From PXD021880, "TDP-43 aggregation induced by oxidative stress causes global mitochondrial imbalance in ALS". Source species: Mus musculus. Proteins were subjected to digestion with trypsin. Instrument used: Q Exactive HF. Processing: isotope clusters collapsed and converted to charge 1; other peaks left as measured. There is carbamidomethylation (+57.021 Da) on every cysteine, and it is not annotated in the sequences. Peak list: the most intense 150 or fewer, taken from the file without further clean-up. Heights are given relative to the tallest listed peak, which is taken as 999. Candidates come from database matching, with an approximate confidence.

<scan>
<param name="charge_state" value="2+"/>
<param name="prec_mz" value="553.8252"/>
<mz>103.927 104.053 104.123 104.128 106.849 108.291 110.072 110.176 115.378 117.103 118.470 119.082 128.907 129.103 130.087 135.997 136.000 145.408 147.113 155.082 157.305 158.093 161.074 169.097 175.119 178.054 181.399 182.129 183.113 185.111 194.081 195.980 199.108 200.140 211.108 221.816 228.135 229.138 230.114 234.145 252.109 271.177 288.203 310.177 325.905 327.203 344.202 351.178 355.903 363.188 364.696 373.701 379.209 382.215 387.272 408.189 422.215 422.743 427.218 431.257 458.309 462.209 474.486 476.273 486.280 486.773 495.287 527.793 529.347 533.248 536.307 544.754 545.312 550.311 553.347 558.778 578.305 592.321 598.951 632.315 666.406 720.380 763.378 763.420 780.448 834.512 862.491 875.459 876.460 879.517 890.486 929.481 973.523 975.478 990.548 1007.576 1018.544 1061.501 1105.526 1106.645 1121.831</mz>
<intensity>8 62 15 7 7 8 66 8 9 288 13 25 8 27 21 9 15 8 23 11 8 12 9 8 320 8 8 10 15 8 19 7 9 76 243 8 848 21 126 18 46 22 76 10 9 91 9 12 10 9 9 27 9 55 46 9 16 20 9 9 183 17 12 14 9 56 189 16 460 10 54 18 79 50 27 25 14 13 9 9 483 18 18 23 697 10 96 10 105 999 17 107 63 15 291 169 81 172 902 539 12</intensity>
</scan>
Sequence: VQVNHAAVLR - high
Mods: none
Monoisotopic mass: 1105.6356 Da
Intensity explained: 67%
Bonds covered: 9 of 9
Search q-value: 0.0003
Source protein: Deoxyribose-phosphate aldolase (Dera, Q91YP3)
Residues: 18-27
Organism: Mus musculus
Residues the ladder does not order: none
Annotation:
* 110.07 = imm H
* 158.09 = y1-NH3
* 175.12 = y1
* 200.14 = a2
* 211.11 = b2-NH3
* 228.14 = b2
* 229.14 = b2 iso1
* 252.11 = NH internal
* 271.18 = y2-NH3
* 288.20 = y2
* 310.18 = b3-NH3
* 327.20 = b3
* 351.18 = VNH internal
* 379.21 = HAAV internal
* 382.22 = y7-NH3²⁺
* 387.27 = y3
* 422.22 = VNHA internal
* 458.31 = y4
* 529.35 = y5
* 545.31 = parent-NH3²⁺
* 550.31 = a5
* 578.31 = b5
* 632.32 = b6-NH3
* 666.41 = y6
* 720.38 = b7
* 763.42 = y7-NH3
* 780.45 = y7
* 862.49 = y8-NH3
* 879.52 = y8
* 990.55 = y9-NH3
* 1007.58 = y9
* 1106.65 = parent